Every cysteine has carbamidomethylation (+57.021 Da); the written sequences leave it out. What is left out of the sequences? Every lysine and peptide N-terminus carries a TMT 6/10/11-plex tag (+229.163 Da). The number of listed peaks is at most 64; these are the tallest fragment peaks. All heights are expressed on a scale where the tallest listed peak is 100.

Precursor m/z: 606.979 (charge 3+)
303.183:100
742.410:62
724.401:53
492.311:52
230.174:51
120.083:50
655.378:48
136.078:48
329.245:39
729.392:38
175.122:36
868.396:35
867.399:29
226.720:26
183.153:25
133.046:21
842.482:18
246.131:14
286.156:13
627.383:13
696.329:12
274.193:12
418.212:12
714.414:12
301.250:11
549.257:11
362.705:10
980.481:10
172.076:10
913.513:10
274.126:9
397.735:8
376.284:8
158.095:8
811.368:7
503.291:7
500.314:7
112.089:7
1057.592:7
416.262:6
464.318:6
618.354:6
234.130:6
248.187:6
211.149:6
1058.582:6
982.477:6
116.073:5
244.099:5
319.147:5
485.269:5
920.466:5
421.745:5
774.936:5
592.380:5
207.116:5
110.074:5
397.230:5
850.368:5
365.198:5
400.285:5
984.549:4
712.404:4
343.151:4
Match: VYYSPLGNFMDQR
How sure: 99%
Modified residues: only the fixed ones
Formula: C80[13C]4H124N19[15N]O23S
Calculated monoisotopic mass: 1817.8973 Da
Matched intensity: 68%
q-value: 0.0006
Precursor neutral mass: 1817.915 Da
Order not fixed by the main ion series: G7-N8
Fragment annotation:
m/z 112.09: R-NH3 immonium
m/z 120.08: F immonium
m/z 136.08: Y immonium
m/z 158.10: y1-NH3
m/z 172.08: internal GN
m/z 175.12: y1
m/z 183.15: internal PL-CO
m/z 211.15: internal PL
m/z 230.17: cleaved tag
m/z 244.10: internal DQ
m/z 286.16: y2-NH3
m/z 301.25: a1
m/z 303.18: y2
m/z 319.15: internal GNF
m/z 329.25: b1
m/z 418.21: y3
m/z 464.32: a2
m/z 492.31: b2
m/z 549.26: y4
m/z 627.38: a3
m/z 655.38: b3
m/z 696.33: y5
m/z 714.41: a4
m/z 724.40: b4-H2O
m/z 742.41: b4
m/z 850.37: y7-NH3
m/z 867.40: y7
m/z 980.48: y8

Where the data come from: This one is from Arabidopsis thaliana. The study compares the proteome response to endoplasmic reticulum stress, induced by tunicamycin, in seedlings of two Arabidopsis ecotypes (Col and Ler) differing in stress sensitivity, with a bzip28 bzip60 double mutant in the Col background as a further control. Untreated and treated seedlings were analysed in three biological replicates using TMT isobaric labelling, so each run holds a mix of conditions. Experimental condition: material: whole seedlings. Peptides were generated by digestion with trypsin. Instrument and fragmentation method: Q Exactive, HCD.